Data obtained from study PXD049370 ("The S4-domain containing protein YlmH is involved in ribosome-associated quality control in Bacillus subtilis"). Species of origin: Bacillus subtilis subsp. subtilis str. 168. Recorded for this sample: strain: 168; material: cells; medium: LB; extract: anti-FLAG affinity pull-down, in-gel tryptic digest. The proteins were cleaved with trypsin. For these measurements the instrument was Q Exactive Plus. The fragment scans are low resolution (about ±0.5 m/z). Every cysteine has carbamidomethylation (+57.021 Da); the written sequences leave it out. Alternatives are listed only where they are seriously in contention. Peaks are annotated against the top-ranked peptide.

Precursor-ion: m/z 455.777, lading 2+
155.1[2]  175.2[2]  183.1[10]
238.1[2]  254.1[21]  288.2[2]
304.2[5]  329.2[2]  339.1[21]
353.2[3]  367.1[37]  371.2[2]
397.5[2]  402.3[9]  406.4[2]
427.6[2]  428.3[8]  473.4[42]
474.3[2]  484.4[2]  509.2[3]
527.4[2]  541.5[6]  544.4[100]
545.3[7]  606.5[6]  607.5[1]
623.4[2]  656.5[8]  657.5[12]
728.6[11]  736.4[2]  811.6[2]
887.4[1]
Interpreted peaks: none made
Ranked matches: unidentified
Observed mass: 909.539 Da